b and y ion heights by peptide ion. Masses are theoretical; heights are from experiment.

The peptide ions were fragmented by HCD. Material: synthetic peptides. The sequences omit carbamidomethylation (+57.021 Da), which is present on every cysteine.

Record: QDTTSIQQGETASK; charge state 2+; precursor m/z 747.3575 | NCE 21
147.113 Th / 8 "y1"
234.145 Th / 25 "y2"
244.093 Th / 29 "b2"
305.182 Th / 12 "y3"
345.140 Th / 17 "b3"
406.230 Th / 25 "y4"
446.188 Th / 17 "b4"
533.220 Th / 8 "b5"
535.272 Th / 4 "y5"
575.291 Th / 8 "y11++"
592.294 Th / 46 "y6"
625.815 Th / 12 "y12++"
646.304 Th / 17 "b6"
720.352 Th / 50 "y7"
774.363 Th / 8 "b7"
848.411 Th / 100 "y8"
902.421 Th / 8 "b8"
961.495 Th / 29 "y9"
1048.527 Th / 42 "y10"
1088.485 Th / 8 "b10"
1149.575 Th / 17 "y11"
1250.622 Th / 21 "y12"

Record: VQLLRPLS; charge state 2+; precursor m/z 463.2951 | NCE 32
106.050 Th / 13 "y1"
219.134 Th / 5 "y2"
228.134 Th / 34 "b2"
316.187 Th / 7 "y3"
341.218 Th / 4 "b3"
354.232 Th / 3 "b6++"
472.288 Th / 10 "y4"
585.372 Th / 35 "y5"
610.404 Th / 2 "b5"
698.456 Th / 100 "y6"
707.456 Th / 3 "b6"
826.515 Th / 16 "y7"

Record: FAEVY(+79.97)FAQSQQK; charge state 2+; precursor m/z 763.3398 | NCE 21
147.113 Th / 11 "y1"
219.113 Th / 22 "b2"
275.171 Th / 12 "y2"
348.155 Th / 52 "b3"
403.230 Th / 8 "y3"
447.224 Th / 35 "b4"
490.262 Th / 50 "y4"
540.232 Th / 2 "y8++"
589.766 Th / 19 "y9++"
618.321 Th / 38 "y5"
654.287 Th / 65 "y10++"
689.358 Th / 32 "y6"
689.806 Th / 14 "y11++"
690.253 Th / 36 "b5"
836.426 Th / 52 "y7"
908.359 Th / 24 "b7"
1036.418 Th / 30 "b8"
1079.456 Th / 100 "y8"
1123.450 Th / 3 "b9"
1178.524 Th / 41 "y9"
1251.508 Th / 7 "b10"
1307.567 Th / 7 "y10"
1379.567 Th / 10 "b11"